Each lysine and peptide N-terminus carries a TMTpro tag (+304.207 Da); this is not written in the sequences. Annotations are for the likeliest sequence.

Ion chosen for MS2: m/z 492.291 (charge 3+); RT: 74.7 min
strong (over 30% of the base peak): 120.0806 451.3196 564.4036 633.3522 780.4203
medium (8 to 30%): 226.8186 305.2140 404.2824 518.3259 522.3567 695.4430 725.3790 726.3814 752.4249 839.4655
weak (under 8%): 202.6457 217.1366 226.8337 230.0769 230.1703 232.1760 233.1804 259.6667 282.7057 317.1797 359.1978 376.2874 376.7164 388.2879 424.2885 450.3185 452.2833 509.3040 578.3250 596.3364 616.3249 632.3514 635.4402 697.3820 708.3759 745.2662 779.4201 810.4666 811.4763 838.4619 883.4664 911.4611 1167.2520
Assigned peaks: 120.0806 -> immonium F | 230.0769 -> internal-ND | 282.7057 -> y(2) 2+ | 305.2140 -> intact tag | 376.2874 -> a(1) | 404.2824 -> b(1) | 451.3196 -> y(1) | 518.3259 -> b(2) | 564.4036 -> y(2) | 616.3249 -> b(3)-NH3 | 633.3522 -> b(3) | 695.4430 -> y(3) | 752.4249 -> a(4) | 780.4203 -> b(4) | 883.4664 -> a(5) | 911.4611 -> b(5)
Possible identities: {"VNDFMLK": "99%"}
Modifications: only the fixed ones | Chemical formula: C55[13C]14H113N11[15N]4O17S | Theoretical neutral mass: 1473.8511 Da | Matched intensity: 70% | Cleavages seen: 6 of 6 | Protein match: AraC effector-binding domain-containing protein (Bd2765, Q6MJL0) | Protein positions: 139-145 | Organism: Bdellovibrio bacteriovorus | Observed mass: 1473.851 Da | Residues the ladder does not order: none

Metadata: The sample material stems from Bdellovibrio bacteriovorus HD100. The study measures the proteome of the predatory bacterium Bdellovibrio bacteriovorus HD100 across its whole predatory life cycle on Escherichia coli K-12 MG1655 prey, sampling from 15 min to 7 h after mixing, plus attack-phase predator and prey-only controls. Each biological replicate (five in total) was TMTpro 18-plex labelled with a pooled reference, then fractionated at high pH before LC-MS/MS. Sample conditions: strain: HD100 and K-12 MG1655; material: cell pellet; genotype: wild type; medium: Ca/HEPES buffer. The proteins underwent trypsin digestion. For these measurements the instrument was Orbitrap Fusion Lumos.